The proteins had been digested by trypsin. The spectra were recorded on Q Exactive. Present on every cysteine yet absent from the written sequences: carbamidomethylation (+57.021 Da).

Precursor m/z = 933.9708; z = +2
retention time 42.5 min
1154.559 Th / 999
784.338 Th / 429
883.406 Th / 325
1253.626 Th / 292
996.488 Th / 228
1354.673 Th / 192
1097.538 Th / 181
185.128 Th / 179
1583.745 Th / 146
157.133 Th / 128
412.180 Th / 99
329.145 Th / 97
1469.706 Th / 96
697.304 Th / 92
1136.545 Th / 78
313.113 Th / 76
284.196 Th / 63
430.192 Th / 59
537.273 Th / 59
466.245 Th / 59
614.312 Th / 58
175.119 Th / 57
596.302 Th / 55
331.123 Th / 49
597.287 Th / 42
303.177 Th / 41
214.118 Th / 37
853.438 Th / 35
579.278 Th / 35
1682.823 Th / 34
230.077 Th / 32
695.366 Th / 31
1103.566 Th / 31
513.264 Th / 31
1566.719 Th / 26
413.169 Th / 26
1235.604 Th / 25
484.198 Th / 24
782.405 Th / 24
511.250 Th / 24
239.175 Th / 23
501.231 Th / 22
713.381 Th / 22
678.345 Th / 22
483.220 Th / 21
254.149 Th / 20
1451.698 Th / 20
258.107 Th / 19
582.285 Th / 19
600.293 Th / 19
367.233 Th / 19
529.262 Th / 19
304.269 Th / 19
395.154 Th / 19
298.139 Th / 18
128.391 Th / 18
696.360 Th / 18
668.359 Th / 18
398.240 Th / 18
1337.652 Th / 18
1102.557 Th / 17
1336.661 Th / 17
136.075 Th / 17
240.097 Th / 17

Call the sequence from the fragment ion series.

With m/z 933.9708 and charge 2+, the precursor has a neutral mass of 1865.927 Da.

y ions read from the C-terminal end; the starting point is water plus a proton (19.018):
y1 175.119: +156.101 = R
y2 303.177: +128.058 = Q
y4 537.273: +234.096 = tentatively A + Y, or F + S, or H + P, order unknown
y5 697.304: +160.031 = C(+57.02)
y6 784.338: +87.034 = S
y7 883.406: +99.068 = V
y8 996.488: +113.082 = L/I
y9 1097.538: +101.050 = T
y10 1154.559: +57.021 = G
y11 1253.626: +99.067 = V
y12 1354.673: +101.047 = T
y13 1469.706: +115.033 = D
y14 1583.745: +114.039 = N
y15 1682.823: +99.078 = V
Last y ion to whole peptide (MH+): 184.11 = tentatively A + L/I, order unknown

b series from the N-terminal end, starting value H+ (1.007):
b2 185.128: +184.121 = tentatively A + L/I, order unknown
b3 284.196: +99.068 = V
b4 398.240: +114.044 = N
b5 513.264: +115.024 = D
b6 614.312: +101.048 = T
b7 713.381: +99.069 = V

These singly charged ions give only part of the sequence: <184.121>VNDTVGTLVSC<234.096>QR. Each L may be isoleucine.

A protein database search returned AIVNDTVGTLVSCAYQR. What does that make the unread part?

184.121 = AI (calculated 184.121)
234.096 = AY (calculated 234.100)
Whole peptide: calculated 1865.931 Da, measured 1865.927.

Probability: 99%
Fragment annotation: imm. Y = 136.075 | a2 = 157.133 | y1 = 175.119 | b2 = 185.128 | internal VN = 214.118 | internal ND = 230.077 | b3 = 284.196 | y2 = 303.177 | internal NDT-H2O = 313.113 | internal VND = 329.145 | internal NDT = 331.123 | b4 = 398.240 | internal VNDT = 430.192 | b5 = 513.264 | y4 = 537.273 | b6-H2O = 596.302 | b6-NH3 = 597.287 | b6 = 614.312 | b7-H2O = 695.366 | b7-NH3 = 696.360 | y5 = 697.304 | b7 = 713.381 | y6 = 784.338 | b9-H2O = 853.438 | y7 = 883.406 | y8 = 996.488 | y9 = 1097.538 | y10-H2O = 1136.545 | y10 = 1154.559 | y11 = 1253.626 | y12-H2O = 1336.661 | y12-NH3 = 1337.652 | y12 = 1354.673 | y13-H2O = 1451.698 | y13 = 1469.706 | y14-NH3 = 1566.719 | y14 = 1583.745 | y15 = 1682.823